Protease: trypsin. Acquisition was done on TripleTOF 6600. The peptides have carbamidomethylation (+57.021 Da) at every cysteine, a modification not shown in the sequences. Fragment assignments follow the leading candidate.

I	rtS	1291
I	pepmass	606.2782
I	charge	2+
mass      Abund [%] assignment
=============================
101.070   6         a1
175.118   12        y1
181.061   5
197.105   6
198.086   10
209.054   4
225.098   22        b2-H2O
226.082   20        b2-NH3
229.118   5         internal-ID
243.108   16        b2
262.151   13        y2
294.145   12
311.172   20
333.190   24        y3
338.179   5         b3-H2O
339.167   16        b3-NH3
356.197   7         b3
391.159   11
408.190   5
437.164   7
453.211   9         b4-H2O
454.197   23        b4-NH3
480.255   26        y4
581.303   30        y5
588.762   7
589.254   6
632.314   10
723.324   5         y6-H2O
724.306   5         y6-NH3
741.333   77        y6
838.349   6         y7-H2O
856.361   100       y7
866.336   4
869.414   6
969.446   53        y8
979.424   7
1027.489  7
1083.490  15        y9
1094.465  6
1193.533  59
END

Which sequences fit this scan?
QNIDCTFASR (confident, 99%)

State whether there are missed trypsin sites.
Count: 0.

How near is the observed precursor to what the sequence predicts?
The calculated m/z equals 606.2773; accordingly, the error equals +1.5 ppm.

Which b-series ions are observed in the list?
b2 and b3.